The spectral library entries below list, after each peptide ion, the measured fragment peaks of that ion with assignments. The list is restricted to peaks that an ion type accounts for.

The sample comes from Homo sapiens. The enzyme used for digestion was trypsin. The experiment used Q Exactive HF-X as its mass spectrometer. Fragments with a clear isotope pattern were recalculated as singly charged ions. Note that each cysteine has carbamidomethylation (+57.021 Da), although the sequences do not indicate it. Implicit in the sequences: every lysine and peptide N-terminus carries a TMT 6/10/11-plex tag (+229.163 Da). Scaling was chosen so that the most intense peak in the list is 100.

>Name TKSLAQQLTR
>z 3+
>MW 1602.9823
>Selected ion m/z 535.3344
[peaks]
101.071 14 "Imm-Q"
112.087 5 "Imm-R-NH3"
158.093 9 "y1-NH3"
175.119 44 "y1"
230.171 100 "cleaved tag"
259.141 7 "y2-NH3"
331.219 6 "b1"
388.255 11 "b3(2+)"
425.267 5 "y9(3+)"
860.600 19 "a4"
888.595 27 "b4"
916.526 9 "y8"
959.630 34 "b5"
1059.697 14 "a6"
1087.691 56 "b6"
1187.754 11 "a7"
1215.750 31 "b7"
1273.784 10 "y9"
1328.835 5 "b8"
1603.993 40 "prec"
Posterior probability: 99%

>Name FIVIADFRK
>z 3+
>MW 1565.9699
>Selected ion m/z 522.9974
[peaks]
120.081 17 "Imm-F"
230.171 78 "cleaved tag"
349.245 8 "a1"
376.277 67 "y1"
377.240 20 "b1"
462.328 5 "a2"
490.324 23 "b2"
515.351 9 "y2-NH3"
589.393 25 "b3"
662.420 8 "y3-NH3"
679.447 100 "y3"
702.477 4 "b4"
888.541 5 "b6"
Posterior probability: 99%

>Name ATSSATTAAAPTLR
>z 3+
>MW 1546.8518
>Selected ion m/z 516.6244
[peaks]
112.087 9 "Imm-R-NH3"
115.087 12 "internal AA-CO"
143.082 9 "internal AA"
145.098 13 "internal AT-CO"
158.093 16 "y1-NH3"
173.092 14 "internal AT"
175.119 75 "y1"
181.098 12 "internal PT-H2O"
199.108 12 "internal PT"
230.171 100 "cleaved tag"
243.656 14 "y4(2+)"
244.130 9 "internal TAA"
271.177 12 "y2-NH3"
288.205 13 "y2"
301.208 15 "b1"
389.252 8 "y3"
402.256 12 "b2"
469.278 28 "y4-NH3"
471.278 10 "b3-H2O"
486.305 77 "y4"
489.288 23 "b3"
557.341 41 "y5"
558.311 44 "b4-H2O"
619.363 16 "a5"
628.379 75 "y6"
629.347 17 "b5-H2O"
647.358 58 "b5"
699.417 39 "y7"
730.394 44 "b6-H2O"
748.406 14 "b6"
800.465 17 "y8"
831.443 39 "b7-H2O"
Posterior probability: 99%